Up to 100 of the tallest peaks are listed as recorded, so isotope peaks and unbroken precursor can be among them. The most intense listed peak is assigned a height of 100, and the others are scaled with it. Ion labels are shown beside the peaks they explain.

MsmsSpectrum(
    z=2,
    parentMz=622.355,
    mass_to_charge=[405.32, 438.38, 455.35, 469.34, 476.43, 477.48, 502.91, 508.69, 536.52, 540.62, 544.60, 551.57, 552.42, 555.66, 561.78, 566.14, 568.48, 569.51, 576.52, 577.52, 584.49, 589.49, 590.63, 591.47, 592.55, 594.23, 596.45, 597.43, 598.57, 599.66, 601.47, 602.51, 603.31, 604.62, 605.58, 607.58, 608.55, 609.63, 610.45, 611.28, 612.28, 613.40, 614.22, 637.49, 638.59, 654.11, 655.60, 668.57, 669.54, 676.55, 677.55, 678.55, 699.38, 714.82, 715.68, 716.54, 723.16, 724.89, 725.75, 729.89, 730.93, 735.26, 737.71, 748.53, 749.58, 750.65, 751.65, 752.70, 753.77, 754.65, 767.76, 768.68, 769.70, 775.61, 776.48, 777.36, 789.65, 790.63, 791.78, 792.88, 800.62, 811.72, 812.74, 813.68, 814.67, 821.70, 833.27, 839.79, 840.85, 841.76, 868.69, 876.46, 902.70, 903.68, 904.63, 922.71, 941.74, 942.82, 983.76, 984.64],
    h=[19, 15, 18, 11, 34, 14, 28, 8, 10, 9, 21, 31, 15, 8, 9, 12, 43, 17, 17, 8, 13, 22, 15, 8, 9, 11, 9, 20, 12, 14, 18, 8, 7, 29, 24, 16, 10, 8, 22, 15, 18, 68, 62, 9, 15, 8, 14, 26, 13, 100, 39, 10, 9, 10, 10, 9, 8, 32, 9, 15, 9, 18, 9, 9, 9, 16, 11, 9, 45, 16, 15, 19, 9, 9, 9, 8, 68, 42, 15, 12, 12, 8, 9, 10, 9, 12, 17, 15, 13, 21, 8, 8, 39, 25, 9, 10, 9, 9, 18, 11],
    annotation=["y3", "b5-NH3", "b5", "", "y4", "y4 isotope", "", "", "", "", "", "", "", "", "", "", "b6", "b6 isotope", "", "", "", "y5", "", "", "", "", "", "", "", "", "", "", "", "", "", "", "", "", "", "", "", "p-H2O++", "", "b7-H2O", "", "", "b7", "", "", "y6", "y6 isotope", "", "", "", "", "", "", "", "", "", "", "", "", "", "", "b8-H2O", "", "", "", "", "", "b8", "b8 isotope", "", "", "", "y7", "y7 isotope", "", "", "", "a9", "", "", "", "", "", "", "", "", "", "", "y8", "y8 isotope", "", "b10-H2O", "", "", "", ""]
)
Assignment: GVGQLISIATER
How sure: 99%
Runners-up: none close
Modifications: none
Molecular formula: C53H94N16O18
Backbone bonds with an ion: 6 of 11
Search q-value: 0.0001
Order not shown by the fragments: G1-Q4, T10-R12

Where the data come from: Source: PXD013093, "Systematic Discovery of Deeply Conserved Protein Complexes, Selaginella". Species sampled: Selaginella moellendorffii. Sample conditions: run type: fraction series; material: green tissue; extract: native protein extract, size exclusion chromatography; fraction: SEC fraction 26. Peptides were generated by digestion with trypsin. Instrument for these spectra: Orbitrap Fusion Lumos. Fragment tolerance: 0.5 m/z.